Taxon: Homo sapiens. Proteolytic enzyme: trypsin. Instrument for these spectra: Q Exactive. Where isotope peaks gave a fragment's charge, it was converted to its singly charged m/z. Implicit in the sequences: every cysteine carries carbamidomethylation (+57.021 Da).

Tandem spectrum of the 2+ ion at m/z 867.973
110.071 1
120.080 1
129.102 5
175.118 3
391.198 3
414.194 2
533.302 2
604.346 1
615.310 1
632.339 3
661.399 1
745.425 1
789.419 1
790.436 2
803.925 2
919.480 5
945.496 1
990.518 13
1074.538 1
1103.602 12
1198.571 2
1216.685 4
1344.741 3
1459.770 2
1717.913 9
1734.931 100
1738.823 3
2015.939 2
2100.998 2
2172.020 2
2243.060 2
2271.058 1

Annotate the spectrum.
ion	m/z
y1 +R	175.118
y5	533.302
y6 +K	661.399
y7 +E	790.436
y8 +E	919.480
y9 +A	990.518
y10 +L	1103.602
y11 +L	1216.685
y12 +Q	1344.741
y13 +D	1459.770
y14++ +F	803.925
b3 +KFD	391.198
b5 +QL	632.339
b6 +L	745.425
b8 +AE	945.496
b9 +E	1074.538
b5-NH3	615.310
a5	604.346
precursor	1734.931
Imm-F	120.080

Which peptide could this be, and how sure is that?
KFDQLLAEEKSISAR (confident, 99%)

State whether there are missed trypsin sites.
It contains 2, located after K1 and K10.

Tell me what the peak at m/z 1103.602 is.
m/z 1103.602 = y10; the last 10 residues (LAEEKSISAR), charge 1+.